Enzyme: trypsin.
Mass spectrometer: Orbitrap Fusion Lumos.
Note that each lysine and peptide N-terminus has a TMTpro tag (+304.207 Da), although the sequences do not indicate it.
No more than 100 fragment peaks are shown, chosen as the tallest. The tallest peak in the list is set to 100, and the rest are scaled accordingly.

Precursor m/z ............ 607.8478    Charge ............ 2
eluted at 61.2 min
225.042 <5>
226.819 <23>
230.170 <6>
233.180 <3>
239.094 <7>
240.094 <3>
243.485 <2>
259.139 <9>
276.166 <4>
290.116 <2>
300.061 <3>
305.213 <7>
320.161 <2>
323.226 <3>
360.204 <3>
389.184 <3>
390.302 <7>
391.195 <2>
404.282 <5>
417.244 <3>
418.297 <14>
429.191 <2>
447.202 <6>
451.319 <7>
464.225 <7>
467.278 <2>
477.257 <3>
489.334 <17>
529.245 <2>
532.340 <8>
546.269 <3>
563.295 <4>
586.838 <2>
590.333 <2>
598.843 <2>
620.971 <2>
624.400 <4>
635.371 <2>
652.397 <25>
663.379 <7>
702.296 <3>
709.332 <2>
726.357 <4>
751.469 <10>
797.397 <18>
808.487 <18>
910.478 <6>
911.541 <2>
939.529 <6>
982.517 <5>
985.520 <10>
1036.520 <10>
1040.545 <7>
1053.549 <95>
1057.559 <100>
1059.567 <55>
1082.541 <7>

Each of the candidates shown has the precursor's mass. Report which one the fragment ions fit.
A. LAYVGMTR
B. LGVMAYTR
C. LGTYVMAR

LAYVGMTR, labeled A. Count the b and y ions that match: 11 for A, 4 for B and 2 for C.

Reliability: near certain
Marked peaks: b3 (652.40), b5 (808.49), y7 (797.40), b2 (489.33), b1 (418.30), b4 (751.47), y2-NH3 (259.14), intact tag (305.21), y4 (464.23), a1 (390.30), y4-NH3 (447.20), b6 (939.53), y6 (726.36), y5 (563.30), y2 (276.17), a3 (624.40), y5-NH3 (546.27), int VGMT (389.18), int YVG (320.16), int GMT (290.12), y6-NH3 (709.33), prec-H2O(2+) (598.84), int AYVG (391.20)